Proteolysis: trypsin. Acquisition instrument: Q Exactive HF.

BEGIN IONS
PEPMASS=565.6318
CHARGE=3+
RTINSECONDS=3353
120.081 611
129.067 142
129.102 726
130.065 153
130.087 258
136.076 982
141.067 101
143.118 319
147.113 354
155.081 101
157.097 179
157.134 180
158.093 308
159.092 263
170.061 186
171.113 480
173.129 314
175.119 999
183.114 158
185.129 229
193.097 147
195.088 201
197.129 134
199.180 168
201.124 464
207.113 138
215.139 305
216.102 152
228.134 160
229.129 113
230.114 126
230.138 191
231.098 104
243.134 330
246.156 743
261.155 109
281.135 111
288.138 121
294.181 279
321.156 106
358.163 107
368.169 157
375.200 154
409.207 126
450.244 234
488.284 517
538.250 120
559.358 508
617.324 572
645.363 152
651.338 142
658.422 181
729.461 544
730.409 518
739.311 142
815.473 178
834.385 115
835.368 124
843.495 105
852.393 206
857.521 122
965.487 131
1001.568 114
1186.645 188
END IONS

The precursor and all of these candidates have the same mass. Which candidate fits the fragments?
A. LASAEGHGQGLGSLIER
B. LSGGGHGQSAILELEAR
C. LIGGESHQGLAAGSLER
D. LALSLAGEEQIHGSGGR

Select B (LSGGGHGQSAILELEAR).

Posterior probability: 99%
Ion assignments: [(158.09, "y1-NH3"), (173.13, "a2"), (175.12, "y1"), (183.11, "b2-H2O"), (201.12, "b2"), (229.13, "y2-NH3"), (246.16, "y2"), (375.20, "y3"), (488.28, "y4"), (617.32, "y5"), (730.41, "y6"), (834.39, "b10-H2O"), (835.37, "b10-NH3"), (843.50, "y7"), (852.39, "b10"), (965.49, "b11"), (1001.57, "y9"), (1186.65, "y11")]